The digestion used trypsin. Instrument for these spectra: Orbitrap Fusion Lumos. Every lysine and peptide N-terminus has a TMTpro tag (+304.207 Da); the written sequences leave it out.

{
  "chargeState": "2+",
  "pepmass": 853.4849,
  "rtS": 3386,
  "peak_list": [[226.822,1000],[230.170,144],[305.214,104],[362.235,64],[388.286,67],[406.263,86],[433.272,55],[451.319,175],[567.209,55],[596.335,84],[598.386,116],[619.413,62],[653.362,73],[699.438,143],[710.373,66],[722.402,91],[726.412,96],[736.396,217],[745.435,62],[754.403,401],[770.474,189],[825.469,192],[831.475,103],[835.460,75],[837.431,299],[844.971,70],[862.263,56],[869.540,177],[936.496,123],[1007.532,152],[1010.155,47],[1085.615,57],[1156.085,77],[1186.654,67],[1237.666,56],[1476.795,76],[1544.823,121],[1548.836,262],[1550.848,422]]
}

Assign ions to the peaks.
305.214 is intact tag; 406.263 is b1; 451.319 is y1; 598.386 is y2; 699.438 is y3; 722.402 is b4; 770.474 is y4; 837.431 is b5; 844.971 is precursor-NH3²⁺; 869.540 is y5; 936.496 is b6; 1007.532 is b7; 1085.615 is y7; 1186.654 is y8

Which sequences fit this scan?
TNTTDVATFK
Certainty: 99%

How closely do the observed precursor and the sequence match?
The computed m/z is 853.4844; the error is therefore +0.5 ppm.

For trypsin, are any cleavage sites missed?
None present.